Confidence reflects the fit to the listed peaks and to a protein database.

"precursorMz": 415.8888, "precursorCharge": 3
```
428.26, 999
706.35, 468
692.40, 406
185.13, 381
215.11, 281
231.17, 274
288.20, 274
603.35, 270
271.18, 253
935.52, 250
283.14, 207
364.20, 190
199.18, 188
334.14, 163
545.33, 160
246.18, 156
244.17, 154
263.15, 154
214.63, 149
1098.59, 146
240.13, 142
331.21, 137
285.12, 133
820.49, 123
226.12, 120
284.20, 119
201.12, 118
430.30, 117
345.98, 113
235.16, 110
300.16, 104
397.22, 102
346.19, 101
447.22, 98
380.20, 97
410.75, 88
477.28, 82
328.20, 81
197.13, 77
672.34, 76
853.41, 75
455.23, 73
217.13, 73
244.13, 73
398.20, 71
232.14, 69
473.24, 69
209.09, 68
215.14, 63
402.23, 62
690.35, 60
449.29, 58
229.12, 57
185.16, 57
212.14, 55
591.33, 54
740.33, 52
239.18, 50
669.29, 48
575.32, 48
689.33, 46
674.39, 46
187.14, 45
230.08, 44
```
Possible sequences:
1) FYDKFDALVK - confident, 99%
Formula: C61H88N12O16 | Error: +0.4 ppm | Backbone bonds with an ion: 7 of 9 | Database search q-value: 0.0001 | Stretches of unproven order: A7-L8, V9-K10
Matched peaks: [(246.18, "y2"), (283.14, "a2"), (402.23, "y7-NH3++"), (410.75, "y7++"), (430.30, "y4"), (545.33, "y5"), (674.39, "y6-H2O"), (692.40, "y6"), (820.49, "y7"), (935.52, "y8"), (1098.59, "y9")]

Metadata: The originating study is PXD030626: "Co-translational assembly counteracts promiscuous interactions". This sample is of Saccharomyces cerevisiae origin. Cleavage enzyme: trypsin. For these measurements the instrument was Orbitrap Fusion Lumos. The software merged each recognised isotope cluster into one peak at charge 1.